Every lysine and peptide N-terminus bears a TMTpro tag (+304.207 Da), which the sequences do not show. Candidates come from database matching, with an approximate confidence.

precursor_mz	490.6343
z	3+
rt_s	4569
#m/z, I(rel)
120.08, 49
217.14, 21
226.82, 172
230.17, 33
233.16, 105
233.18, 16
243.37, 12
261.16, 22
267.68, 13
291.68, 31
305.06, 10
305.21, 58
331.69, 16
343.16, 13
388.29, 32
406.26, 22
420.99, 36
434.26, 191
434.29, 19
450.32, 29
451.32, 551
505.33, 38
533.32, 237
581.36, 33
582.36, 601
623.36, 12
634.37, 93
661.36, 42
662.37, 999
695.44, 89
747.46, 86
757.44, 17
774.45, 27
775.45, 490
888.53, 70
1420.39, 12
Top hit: EVELLMK
Posterior probability: 99%
Not ruled out: n/a
PTMs: only the fixed ones; Monoisotopic mass: 1468.8820 Da; Precursor mass error: -0.7 ppm; Bond coverage: 6 of 6; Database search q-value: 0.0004; Source protein: UvrABC system protein A (uvrA, Q6MRC9); Taxon: Bdellovibrio bacteriovorus; Measured neutral mass: 1468.881 Da; Residues whose order the peaks leave open: none
Peaks accounted for:
ion	m/z
y2^2	291.68
intact tag	305.21
a1	406.26
b1	434.26
y1-NH3	434.29
y1	451.32
a2	505.33
b2	533.32
y2	582.36
a3	634.37
b3	662.37
y3	695.44
a4	747.46
b4-H2O	757.44
b4	775.45
b5	888.53

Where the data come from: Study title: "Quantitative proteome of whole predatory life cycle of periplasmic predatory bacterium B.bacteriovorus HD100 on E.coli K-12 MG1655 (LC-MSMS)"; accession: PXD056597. The sample was obtained from Bdellovibrio bacteriovorus HD100. Sample details: strain: HD100 and K-12 MG1655; material: cell pellet; genotype: wild type; medium: Ca/HEPES buffer. The peptides result from digestion with trypsin. Data acquired on Orbitrap Fusion Lumos.